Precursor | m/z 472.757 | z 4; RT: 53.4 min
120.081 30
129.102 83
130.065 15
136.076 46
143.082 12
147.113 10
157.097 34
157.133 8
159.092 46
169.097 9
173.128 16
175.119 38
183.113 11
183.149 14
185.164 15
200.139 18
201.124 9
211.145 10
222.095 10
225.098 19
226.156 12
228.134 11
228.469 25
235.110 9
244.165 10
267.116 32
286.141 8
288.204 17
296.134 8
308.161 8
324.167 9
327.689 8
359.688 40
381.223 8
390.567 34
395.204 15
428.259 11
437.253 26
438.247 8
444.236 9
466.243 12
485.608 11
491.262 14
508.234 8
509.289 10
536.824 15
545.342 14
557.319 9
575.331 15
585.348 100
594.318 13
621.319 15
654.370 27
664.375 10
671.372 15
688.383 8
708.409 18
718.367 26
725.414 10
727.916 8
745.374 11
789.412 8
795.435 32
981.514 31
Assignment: AASHVLQTVWSYKELR - 0.99
Calculated monoisotopic mass: 1887.0003 Da
Protein match: Splicing regulator ARVCF (ARVCF, O00192)
Taxon: Homo sapiens
Order not fixed by the main ion series: S3-V5, L6-V9, K13-E14
Labelled peaks:
136.076 Y immonium
159.092 W immonium
175.119 y1
795.435 y6
981.514 y7
437.253 int. SHVL
708.409 y5
288.204 y2
395.204 int. ASHV
545.342 y4
491.262 y7^2
143.082 b2
466.243 b5
324.167 int. SHV
438.247 a5
296.134 int. ASH

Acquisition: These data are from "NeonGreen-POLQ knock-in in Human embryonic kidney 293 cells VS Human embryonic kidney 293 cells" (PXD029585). The sample comes from Homo sapiens. Recorded for this sample: strain: HEK-293T; material: nuclear extract; extract: mNeonGreen-Trap immunoprecipitation. The proteins underwent trypsin digestion. Mass spectrometer Orbitrap Exploris 480, fragmentation HCD.